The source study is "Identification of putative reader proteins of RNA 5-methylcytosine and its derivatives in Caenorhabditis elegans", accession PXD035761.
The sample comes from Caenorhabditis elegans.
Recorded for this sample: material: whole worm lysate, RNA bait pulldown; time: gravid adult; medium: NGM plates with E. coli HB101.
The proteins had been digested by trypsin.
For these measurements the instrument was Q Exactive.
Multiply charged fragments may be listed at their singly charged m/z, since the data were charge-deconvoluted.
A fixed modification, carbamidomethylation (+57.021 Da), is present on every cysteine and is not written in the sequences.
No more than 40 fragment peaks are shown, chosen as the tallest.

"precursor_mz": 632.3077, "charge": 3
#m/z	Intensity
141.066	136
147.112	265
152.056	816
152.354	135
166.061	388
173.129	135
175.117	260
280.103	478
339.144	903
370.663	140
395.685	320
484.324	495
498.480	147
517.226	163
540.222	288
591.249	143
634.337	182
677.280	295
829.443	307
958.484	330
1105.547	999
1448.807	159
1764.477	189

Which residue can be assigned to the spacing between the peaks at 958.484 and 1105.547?
The step is 147.063; phenylalanine (F) has residue mass 147.068 and matches it.

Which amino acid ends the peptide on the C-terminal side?
That is arginine (R).

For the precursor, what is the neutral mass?
(m/z − 1.00728) × 3 = 1893.901 Da.

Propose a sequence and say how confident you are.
{"(fo)-HNPYHLFEDETPIVR": 0.85}

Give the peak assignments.
* 175.117 = y1
* 484.324 = y4
* 829.443 = y7
* 958.484 = y8
* 1105.547 = y9
* 166.061 = b1
* 280.103 = b2
* 540.222 = b4
* 677.280 = b5
* 339.144 = b5 2+
* 395.685 = b6 2+
* 591.249 = b9 2+

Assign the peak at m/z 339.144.
The peak at m/z 339.144 is the ion b5 2+, which here means the first 5 residues (HNPYH), charge 2+.

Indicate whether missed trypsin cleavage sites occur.
There are none.

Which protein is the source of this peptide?
Ribosome production factor 2 homolog (Y54E10A.10, Q9N3F0), residues 63 to 77.